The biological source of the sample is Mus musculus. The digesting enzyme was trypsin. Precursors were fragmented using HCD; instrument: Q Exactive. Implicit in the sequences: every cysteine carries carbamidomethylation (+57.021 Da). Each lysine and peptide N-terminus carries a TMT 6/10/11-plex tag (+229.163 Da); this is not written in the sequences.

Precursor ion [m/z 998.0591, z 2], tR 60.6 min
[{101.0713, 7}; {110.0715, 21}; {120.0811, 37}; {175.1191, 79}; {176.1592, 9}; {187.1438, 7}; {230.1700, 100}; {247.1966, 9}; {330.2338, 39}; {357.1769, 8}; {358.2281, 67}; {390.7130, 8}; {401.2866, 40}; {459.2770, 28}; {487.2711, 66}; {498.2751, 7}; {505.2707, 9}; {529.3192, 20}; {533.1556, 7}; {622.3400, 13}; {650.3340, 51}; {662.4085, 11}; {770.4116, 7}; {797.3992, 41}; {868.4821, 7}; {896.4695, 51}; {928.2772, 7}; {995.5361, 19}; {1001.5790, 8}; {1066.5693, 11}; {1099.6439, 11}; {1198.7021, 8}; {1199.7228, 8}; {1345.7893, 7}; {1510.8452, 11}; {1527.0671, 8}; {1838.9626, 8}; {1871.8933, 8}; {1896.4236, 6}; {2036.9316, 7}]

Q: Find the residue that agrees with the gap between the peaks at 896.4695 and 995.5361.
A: The spacing comes out at 99.0666. That corresponds to valine (V), residue mass 99.0684.

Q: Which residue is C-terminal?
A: Residue: arginine (R).

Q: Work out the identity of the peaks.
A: 230.1700 -> intact tag; 175.1191 -> y1; 358.2281 -> b1; 487.2711 -> b2; 650.3340 -> b3; 896.4695 -> b5; 797.3992 -> b4; 401.2866 -> y3; 330.2338 -> a1; 120.0811 -> Imm-F; 459.2770 -> a2; 995.5361 -> b6; 622.3400 -> a3; 1099.6439 -> y10; 1066.5693 -> b7; 357.1769 -> internal LQD; 1198.7021 -> y11; 1345.7893 -> y12; 101.0713 -> Imm-Q

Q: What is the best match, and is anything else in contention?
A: QEYFVVAATLQDIIR (prob. 0.99)

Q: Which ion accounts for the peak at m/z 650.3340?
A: The signal at m/z 650.3340 is annotated b3: the first 3 residues (QEY), charge 1+.

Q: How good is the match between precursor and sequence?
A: The calculated m/z comes out at 998.0593, for an error of -0.2 ppm.

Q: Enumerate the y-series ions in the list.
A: y1, y3, y10, y11 and y12.